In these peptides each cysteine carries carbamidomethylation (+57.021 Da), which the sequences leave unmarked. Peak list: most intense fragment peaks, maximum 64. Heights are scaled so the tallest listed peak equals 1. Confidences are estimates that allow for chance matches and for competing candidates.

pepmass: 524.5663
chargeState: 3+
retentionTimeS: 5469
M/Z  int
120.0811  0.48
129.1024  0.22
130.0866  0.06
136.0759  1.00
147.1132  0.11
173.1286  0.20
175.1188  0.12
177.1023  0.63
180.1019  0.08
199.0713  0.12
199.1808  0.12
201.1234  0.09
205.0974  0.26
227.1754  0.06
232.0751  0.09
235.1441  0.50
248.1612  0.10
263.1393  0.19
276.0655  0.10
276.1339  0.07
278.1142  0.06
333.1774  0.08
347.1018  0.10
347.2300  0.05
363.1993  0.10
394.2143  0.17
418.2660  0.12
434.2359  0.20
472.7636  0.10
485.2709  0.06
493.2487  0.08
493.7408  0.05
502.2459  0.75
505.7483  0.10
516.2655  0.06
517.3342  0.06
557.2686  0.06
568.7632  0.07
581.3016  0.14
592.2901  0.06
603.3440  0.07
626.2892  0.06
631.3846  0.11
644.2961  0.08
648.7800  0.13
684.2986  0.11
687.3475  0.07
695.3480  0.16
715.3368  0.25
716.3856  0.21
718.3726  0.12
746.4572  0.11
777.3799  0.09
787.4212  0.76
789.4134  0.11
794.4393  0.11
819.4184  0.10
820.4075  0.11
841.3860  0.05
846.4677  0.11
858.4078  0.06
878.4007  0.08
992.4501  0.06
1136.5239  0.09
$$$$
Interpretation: GFACDW(ox)TDAAKGEK
Estimated probability: 75%
Observed mass: 1570.677 Da
Labelled peaks: 502.2459: y9-H2O^2, 177.1023: a2, 120.0811: imm. F, 205.0974: b2, 129.1024: y1-H2O, 718.3726: y7, 147.1132: y1, 684.2986: y12^2, 819.4184: y8, 347.1018: internal ACD, 1136.5239: y10, 333.1774: y3, 276.1339: b3, 568.7632: y10^2, 603.3440: y6, 130.0866: y1-NH3

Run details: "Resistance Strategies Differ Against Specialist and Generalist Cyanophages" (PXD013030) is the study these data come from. Sample conditions: organism: Synechococcus; treatment: cyanophage infection. Proteins were digested with trypsin. Peptides were fragmented with HCD and the spectra were recorded on Q Exactive.